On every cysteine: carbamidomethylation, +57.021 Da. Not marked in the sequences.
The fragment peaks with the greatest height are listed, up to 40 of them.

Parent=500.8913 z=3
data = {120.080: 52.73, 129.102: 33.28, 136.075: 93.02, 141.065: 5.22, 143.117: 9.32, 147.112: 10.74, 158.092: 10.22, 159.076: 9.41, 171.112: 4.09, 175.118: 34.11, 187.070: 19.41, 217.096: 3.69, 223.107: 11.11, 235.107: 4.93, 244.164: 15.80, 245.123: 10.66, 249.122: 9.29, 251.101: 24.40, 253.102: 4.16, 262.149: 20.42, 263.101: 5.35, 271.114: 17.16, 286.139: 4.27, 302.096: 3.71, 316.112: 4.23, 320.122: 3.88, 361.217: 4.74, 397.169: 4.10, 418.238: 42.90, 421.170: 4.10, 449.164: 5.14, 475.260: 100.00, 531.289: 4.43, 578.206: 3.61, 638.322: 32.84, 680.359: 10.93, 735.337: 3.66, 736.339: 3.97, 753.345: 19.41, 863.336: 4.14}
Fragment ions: 175.118 y1 | 262.149 y2 | 361.217 y3 | 418.238 y4 | 475.260 y5 | 638.322 y6 | 753.345 y7 | 263.101 b2 | 320.122 b3 | 449.164 b4 | 578.206 b5 | 863.336 b8 | 158.092 y1-NH3 | 245.123 y2-NH3 | 735.337 y7-H2O | 235.107 a2 | 421.170 a4 | 143.117 GL-CO internal | 159.076 GE-CO internal | 171.112 GL internal | 187.070 GE internal | 286.139 GLD internal | 302.096 DGE internal | 316.112 GEE internal | 120.080 immonium F | 136.075 immonium Y
Likeliest peptide: FDGEEGLDYGGVSR (0.99)
Modifications: none
Precursor error: -0.5 ppm
Matched intensity: 76%
Backbone bonds with an ion: 11 of 13
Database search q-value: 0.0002
Organism: Saccharomyces cerevisiae
Residues whose order the peaks leave open: F1-D2, G6-L7

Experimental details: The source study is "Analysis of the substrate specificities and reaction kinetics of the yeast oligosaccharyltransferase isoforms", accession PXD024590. organism=Saccharomyces cerevisiae. Sample details: strain: BY4742 derivative; material: purified oligosaccharyltransferase complex; genotype: OST3 complex only (ost6 deletion, OST3 overexpression, OST4-1D4 tag); extract: tryptic peptides, EndoH deglycosylated. Proteolytic enzyme: trypsin. Tandem mass spectra were obtained on Q Exactive by means of HCD fragmentation.